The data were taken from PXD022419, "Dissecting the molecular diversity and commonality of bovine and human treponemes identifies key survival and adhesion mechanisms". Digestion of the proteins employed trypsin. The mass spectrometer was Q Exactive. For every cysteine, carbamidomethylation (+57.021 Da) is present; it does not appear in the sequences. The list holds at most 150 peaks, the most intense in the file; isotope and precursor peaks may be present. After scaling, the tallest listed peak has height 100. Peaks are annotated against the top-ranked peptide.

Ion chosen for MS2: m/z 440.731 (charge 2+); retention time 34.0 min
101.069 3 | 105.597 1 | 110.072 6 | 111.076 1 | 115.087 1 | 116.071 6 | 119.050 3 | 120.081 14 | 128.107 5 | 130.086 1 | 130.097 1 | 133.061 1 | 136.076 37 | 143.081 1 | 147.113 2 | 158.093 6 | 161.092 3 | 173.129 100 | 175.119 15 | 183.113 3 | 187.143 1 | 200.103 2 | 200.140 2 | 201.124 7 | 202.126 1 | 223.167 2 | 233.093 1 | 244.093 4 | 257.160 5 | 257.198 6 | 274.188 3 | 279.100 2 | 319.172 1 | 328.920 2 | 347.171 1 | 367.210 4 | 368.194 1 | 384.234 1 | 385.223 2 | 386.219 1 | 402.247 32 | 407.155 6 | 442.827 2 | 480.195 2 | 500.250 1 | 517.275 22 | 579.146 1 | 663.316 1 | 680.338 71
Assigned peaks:
136.076 → immonium Y
158.093 → y1-NH3
173.129 → a2
175.119 → y1
183.113 → b2-H2O
201.124 → b2
202.126 → b2 13C
244.093 → int(DQ)
257.160 → y2-NH3
274.188 → y2
279.100 → int(YD)
384.234 → y3-H2O
385.223 → y3-NH3
402.247 → y3
407.155 → int(YDQ)
500.250 → y4-NH3
517.275 → y4
663.316 → y5-NH3
680.338 → y5
Top hit: SLYDQVR (very high)
Modifications: none
Chemical formula: C38H61N11O13
Calculated monoisotopic mass: 879.4450 Da
Explained intensity: 81%
Measured neutral mass: 879.447 Da
Order not shown by the fragments: S1-L2